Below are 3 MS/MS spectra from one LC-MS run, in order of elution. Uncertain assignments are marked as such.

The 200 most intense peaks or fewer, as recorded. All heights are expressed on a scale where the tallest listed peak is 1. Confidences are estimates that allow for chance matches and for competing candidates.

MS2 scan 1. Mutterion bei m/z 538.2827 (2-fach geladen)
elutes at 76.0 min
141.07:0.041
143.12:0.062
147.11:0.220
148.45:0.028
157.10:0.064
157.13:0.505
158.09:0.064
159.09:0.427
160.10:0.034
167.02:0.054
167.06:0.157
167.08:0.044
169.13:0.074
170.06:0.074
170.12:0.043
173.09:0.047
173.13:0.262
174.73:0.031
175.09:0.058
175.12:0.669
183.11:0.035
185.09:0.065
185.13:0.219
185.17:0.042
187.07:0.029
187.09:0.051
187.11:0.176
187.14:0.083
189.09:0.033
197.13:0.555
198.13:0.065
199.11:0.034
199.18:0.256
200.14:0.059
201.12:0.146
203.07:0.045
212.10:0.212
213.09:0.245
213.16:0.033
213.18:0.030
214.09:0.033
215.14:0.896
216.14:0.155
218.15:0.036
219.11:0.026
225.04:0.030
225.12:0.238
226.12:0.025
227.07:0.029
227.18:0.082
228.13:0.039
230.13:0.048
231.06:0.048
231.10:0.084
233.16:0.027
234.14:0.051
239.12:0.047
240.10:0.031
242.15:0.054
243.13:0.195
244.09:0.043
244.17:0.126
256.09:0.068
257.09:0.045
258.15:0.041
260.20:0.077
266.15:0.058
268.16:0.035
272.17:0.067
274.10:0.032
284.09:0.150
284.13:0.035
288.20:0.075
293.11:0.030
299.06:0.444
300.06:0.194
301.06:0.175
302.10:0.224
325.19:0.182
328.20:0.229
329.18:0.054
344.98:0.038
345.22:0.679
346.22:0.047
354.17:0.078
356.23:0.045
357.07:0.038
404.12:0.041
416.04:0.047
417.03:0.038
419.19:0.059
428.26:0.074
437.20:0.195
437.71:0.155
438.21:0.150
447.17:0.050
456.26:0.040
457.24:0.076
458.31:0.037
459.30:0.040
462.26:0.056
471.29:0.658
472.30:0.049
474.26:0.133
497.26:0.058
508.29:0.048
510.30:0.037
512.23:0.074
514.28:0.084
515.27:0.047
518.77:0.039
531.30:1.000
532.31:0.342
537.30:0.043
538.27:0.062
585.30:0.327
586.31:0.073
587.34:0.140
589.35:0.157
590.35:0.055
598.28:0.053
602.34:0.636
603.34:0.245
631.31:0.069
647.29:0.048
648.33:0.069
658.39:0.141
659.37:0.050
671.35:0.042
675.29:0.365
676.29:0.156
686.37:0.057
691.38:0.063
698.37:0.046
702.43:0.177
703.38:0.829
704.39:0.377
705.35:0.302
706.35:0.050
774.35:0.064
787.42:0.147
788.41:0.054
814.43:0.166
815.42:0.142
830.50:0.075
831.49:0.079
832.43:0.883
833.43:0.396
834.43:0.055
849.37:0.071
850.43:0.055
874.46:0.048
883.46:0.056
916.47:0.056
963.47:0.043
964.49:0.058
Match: ELETAWGLR isolated at M+1
Match confidence: 99%
Cleavages seen: 7 of 8 | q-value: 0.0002 | Stretches of unproven order: E1-L2
Matched peaks: 158.09 = y1-NH3, 159.09 = imm W, 160.10 = imm W M+1, 173.09 = TA internal, 175.12 = y1, 213.09 = ET-H2O internal, 214.09 = ET-H2O internal M+1, 215.14 = a2, 216.14 = a2 M+1, 225.12 = b2-H2O, 231.10 = ET internal, 243.13 = b2, 266.15 = y4^2, 288.20 = y2, 328.20 = y3-NH3, 345.22 = y3, 354.17 = b3-H2O, 514.28 = y4-NH3, 531.30 = y4, 532.31 = y4 M+1, 602.34 = y5, 603.34 = y5 M+1, 686.37 = y6-NH3, 703.38 = y6, 704.39 = y6 M+1, 814.43 = y7-H2O, 832.43 = y7, 833.43 = y7 M+1, 834.43 = y7 M+2

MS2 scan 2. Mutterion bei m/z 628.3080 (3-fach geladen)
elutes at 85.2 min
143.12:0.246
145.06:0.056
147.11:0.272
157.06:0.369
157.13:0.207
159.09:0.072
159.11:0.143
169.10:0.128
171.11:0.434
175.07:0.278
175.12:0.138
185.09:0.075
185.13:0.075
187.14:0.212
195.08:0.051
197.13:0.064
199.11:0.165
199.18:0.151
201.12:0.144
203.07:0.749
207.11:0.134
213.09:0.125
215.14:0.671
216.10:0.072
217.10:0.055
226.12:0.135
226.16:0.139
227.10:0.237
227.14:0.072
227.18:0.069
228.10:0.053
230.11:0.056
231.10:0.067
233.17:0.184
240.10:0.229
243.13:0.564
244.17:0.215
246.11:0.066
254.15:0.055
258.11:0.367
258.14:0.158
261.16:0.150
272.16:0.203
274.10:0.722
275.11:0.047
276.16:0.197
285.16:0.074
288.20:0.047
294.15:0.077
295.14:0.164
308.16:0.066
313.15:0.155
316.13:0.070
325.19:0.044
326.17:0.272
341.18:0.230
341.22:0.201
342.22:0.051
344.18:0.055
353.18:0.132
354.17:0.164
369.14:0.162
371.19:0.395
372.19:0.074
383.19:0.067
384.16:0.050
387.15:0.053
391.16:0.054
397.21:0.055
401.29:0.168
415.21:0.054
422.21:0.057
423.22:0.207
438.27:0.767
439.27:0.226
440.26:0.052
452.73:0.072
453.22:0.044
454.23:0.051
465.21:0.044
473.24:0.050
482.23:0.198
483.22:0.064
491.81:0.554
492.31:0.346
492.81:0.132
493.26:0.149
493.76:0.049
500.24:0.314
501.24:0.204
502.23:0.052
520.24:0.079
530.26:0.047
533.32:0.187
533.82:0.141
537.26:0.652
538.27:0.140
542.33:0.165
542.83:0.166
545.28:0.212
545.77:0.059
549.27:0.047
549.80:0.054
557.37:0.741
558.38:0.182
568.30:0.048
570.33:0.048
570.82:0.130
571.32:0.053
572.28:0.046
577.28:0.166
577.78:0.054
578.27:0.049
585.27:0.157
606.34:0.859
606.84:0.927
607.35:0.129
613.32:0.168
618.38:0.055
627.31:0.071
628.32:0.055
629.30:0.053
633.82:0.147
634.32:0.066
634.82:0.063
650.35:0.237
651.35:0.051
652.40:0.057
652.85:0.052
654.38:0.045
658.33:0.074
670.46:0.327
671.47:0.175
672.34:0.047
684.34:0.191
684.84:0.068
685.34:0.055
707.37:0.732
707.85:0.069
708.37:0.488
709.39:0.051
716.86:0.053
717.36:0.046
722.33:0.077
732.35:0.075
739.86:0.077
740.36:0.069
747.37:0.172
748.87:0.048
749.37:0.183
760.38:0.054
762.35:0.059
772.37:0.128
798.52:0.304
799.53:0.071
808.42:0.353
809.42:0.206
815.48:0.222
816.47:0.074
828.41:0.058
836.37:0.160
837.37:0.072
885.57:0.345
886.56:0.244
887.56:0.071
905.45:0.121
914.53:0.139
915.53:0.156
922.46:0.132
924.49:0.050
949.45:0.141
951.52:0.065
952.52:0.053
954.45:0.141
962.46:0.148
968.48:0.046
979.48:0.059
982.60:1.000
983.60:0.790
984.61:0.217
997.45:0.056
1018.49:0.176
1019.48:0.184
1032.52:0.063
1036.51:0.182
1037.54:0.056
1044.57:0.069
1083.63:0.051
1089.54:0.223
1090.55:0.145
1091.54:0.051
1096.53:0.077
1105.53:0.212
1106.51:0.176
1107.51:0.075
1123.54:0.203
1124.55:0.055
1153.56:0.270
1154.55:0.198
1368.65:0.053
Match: not identified

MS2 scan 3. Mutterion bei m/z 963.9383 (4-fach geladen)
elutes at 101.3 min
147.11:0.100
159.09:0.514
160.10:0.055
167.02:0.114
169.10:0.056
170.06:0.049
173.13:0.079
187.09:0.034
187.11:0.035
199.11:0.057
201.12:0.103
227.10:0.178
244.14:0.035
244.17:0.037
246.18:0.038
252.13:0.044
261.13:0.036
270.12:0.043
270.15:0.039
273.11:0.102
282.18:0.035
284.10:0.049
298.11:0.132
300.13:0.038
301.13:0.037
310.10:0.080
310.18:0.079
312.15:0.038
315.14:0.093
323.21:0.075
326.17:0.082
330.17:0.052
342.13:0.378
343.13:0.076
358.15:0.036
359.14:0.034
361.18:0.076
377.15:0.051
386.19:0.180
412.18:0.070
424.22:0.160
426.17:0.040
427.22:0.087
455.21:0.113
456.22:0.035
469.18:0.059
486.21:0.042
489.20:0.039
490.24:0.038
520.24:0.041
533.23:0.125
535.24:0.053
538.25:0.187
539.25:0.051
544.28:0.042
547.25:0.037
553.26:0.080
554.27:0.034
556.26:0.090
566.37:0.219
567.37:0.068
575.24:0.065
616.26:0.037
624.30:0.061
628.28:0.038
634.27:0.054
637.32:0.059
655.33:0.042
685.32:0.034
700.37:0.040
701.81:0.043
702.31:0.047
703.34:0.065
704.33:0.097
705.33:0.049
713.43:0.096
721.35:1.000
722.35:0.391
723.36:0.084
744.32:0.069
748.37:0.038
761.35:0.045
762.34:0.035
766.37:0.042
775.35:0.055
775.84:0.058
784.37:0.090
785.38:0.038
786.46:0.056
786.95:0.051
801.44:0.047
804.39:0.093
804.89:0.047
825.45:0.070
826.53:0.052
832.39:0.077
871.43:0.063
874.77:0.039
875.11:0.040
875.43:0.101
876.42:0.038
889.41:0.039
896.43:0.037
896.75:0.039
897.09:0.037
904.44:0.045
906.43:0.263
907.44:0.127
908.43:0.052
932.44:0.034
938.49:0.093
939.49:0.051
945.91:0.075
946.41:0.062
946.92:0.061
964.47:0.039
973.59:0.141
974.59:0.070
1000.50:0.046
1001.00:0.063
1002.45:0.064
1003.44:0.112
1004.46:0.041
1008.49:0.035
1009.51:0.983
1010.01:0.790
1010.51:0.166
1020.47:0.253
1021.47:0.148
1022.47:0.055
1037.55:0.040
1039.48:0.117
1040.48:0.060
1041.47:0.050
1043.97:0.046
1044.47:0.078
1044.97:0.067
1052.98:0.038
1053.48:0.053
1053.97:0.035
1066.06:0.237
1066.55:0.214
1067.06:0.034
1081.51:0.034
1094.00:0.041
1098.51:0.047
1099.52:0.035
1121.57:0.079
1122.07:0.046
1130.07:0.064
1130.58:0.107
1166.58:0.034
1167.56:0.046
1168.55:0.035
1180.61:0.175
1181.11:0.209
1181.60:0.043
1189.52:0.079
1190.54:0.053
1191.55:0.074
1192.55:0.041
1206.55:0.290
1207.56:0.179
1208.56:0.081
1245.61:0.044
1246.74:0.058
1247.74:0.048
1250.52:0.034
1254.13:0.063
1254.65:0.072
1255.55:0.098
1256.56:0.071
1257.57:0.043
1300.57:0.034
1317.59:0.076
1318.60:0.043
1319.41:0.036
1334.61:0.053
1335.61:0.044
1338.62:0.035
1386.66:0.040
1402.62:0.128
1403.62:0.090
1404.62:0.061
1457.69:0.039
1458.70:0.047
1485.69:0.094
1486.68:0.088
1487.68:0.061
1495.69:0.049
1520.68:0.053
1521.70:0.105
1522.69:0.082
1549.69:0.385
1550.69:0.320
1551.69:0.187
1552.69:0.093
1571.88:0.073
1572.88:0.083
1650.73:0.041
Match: DKVSLTC[Trioxidation]MITDFFPEDITVEWQWNGQPAENYK
Match confidence: 80%
Matched peaks: 147.11 = y1, 159.09 = imm W, 160.10 = imm W M+1, 169.10 = PA internal, 173.13 = SL-CO internal, 187.11 = VS internal, 201.12 = SL internal, 227.10 = b2-NH3, 300.13 = NGQ internal, 301.13 = WN internal, 310.18 = y2, 312.15 = ITD-H2O internal, 315.14 = WQ internal, 326.17 = b3-NH3, 330.17 = ITD internal, 342.13 = PED internal, 343.13 = PED internal M+1, 358.15 = WNG internal, 361.18 = y6^2, 412.18 = PAEN internal, 424.22 = y3, 455.21 = PEDI internal, 456.22 = PEDI internal M+1, 489.20 = FPED internal, 520.24 = b9^2, 535.24 = y4-H2O, 553.26 = y4, 554.27 = y4 M+1, 556.26 = PEDIT internal, 575.24 = PAENY internal, 624.30 = y5, 628.28 = b11^2, 655.33 = PEDITV internal, 701.81 = b12^2, 702.31 = b12^2 M+1, 703.34 = y6-H2O, 704.33 = y6-NH3, 705.33 = y6-NH3 M+1, 721.35 = y6, 722.35 = y6 M+1, 723.36 = y6 M+2, 775.35 = b13^2, 775.84 = b13^2 M+1, 832.39 = y7-NH3, 889.41 = y8-NH3, 906.43 = y8, 907.44 = y8 M+1, 908.43 = y8 M+2, 945.91 = b16^2, 946.41 = b16^2 M+1, 946.92 = b16^2 M+2, 1002.45 = b17^2, 1003.44 = y9-NH3, 1020.47 = y9, 1021.47 = y9 M+1, 1022.47 = y9 M+2, 1039.48 = b9, 1040.48 = b9 M+1, 1043.97 = b18-H2O^2, 1044.47 = b18-NH3^2, 1044.97 = b18-NH3^2 M+1, 1052.98 = b18^2, 1053.48 = b18^2 M+1, 1094.00 = b19-NH3^2, 1189.52 = y10-NH3, 1206.55 = y10, 1207.56 = y10 M+1, 1208.56 = y10 M+2, 1255.55 = b11, 1256.56 = b11 M+1, 1257.57 = b11 M+2, 1317.59 = y11-NH3, 1318.60 = y11-NH3 M+1, 1334.61 = y11, 1335.61 = y11 M+1, 1402.62 = b12, 1403.62 = b12 M+1, 1404.62 = b12 M+2, 1520.68 = y12, 1521.70 = a13, 1522.69 = a13 M+1, 1549.69 = b13, 1550.69 = b13 M+1, 1551.69 = b13 M+2, 1552.69 = b13 M+3, 1650.73 = b28^2

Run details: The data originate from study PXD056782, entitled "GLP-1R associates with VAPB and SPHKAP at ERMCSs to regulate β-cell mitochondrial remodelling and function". This sample is of Rattus norvegicus origin. Sample details: material: beta cell line (insulinoma cells); extract: anti-FLAG co-immunoprecipitate, on-bead tryptic digest. The proteins had been digested by trypsin. MS2 spectra: HCD, acquired on Q Exactive.